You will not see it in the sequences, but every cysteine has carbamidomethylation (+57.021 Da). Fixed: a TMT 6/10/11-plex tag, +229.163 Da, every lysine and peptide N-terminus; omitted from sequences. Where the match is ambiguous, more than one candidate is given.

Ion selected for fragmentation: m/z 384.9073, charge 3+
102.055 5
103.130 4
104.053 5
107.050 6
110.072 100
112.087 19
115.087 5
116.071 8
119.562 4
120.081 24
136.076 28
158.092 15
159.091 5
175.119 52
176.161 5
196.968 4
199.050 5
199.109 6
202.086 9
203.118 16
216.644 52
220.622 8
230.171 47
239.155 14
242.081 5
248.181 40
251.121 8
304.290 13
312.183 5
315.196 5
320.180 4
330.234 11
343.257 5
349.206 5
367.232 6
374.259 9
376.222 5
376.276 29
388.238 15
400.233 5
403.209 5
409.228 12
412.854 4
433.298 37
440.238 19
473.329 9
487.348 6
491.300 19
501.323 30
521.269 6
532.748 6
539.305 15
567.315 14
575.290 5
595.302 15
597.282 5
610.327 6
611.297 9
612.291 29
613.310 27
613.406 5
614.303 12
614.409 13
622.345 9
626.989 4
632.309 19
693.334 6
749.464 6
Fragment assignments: {"175.119": "y1 +R", "440.238": "y3 +HQ", "220.622": "y3++", "539.305": "y4 +V", "388.238": "b2 +SA", "501.323": "b3 +L", "614.409": "b4 +I", "158.092": "y1-NH3", "473.329": "a3", "110.072": "imm(H)", "112.087": "imm(R-NH3)", "230.171": "tag ion"}
Peptide matches:
1. SALIVHQR, fairly high
Modifications: only the fixed ones; Formula: C48[13C]4H90N15[15N]O13; Mass error: +2.0 ppm; Backbone bonds with an ion: 5 of 7; Source protein: Zinc finger protein 334 (Zfp334, D3ZDM8); Position in protein: 304-311; Observed mass: 1151.700 Da

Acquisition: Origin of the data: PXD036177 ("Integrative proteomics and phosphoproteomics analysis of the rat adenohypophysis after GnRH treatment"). The sample analysed here came from Rattus norvegicus. Adenohypophysis lysed in 8 M urea, reduced, alkylated, trypsin digested, TMT labelled, high-pH reverse-phase fractionated, IMAC phosphopeptide enrichment; EASY-nLC 1200 nanoLC coupled to Q Exactive HF-X, DDA, MaxQuant. Sample details: material: adenohypophysis; multiplexed conditions: negative control and GnRH (gonadorelin) treated. The proteins underwent trypsin digestion. MS2 fragmentation method: HCD.